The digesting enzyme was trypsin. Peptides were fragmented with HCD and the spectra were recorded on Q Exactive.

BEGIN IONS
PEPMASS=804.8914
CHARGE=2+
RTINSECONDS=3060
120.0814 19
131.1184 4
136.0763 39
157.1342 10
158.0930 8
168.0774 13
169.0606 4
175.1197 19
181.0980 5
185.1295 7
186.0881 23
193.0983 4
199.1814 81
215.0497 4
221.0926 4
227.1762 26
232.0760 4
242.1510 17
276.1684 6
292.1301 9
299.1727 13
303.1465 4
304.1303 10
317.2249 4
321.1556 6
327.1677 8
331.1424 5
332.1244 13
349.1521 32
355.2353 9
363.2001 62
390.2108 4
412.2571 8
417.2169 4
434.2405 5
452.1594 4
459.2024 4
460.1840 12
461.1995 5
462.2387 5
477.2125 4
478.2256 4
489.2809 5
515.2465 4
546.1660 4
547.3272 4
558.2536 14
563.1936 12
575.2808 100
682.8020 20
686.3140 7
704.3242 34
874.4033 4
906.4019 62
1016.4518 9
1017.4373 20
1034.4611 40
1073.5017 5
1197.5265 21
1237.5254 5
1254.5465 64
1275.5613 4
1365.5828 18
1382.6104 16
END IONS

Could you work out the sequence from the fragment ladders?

The precursor's neutral mass is 1607.768 Da, given m/z 804.8914 and charge 2+.

y-ion ladder, read starting at the C-terminus, from H2O plus a proton (19.018):
y1 175.1197: +156.1019 = R
y2 276.1684: +101.0487 = T
y3 363.2001: +87.0317 = S
y4 478.2256: +115.0255 = D
y5 575.2808: +97.0552 = P
y6 704.3242: +129.0434 = E
y8 906.4019: +202.0777 = a gap, perhaps A + M, or D + S, or T + T
y9 1034.4611: +128.0592 = Q
y10 1197.5265: +163.0654 = Y
y11 1254.5465: +57.0200 = G
y12 1382.6104: +128.0639 = Q
Remaining mass between the last y ion and MH+: 226.17 = possibly L/I + L/I

The b series goes from the N-terminus, and its starting value is a proton (1.007):
b2 227.1762: +226.1689 = possibly L/I + L/I
b3 355.2353: +128.0591 = Q
b4 412.2571: +57.0218 = G

These steps get as far as [gap 226.1689]QGYQ[gap 202.0777]EPDSTR, leaving the gaps open.

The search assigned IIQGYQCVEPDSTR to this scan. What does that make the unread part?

226.1689 = II (calculated 226.168)
202.0777 = CV (calculated 202.078)
Whole peptide: calculated 1607.761 Da, measured 1607.768.

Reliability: firm
Identified fragments: y5 (575.28) | a2 (199.18) | y11 (1254.55) | y3 (363.20) | y8 (906.40) | y9 (1034.46) | immonium Y (136.08) | y6 (704.32) | int. QGY (349.15) | b2 (227.18) | int. QG (186.09) | y10 (1197.53) | y9-17 (1017.44) | y12-18(2+) (682.80) | y1 (175.12) | y12-17 (1365.58) | int. IQ (242.15) | y12 (1382.61) | y5-17 (558.25) | int. IQG (299.17) | b3 (355.24) | y9-18 (1016.45) | int. YQ (292.13) | y1-17 (158.09) | b4 (412.26) | y6-18 (686.31) | y2 (276.17) | y4-17 (461.20) | y11-17 (1237.53) | int. IQGY (462.24) | int. QCV (331.14) | int. GY (221.09) | int. QGYQ (477.21) | int. GYQC (452.16) | int. QC (232.08) | y4 (478.23) | int. GY-28 (193.10)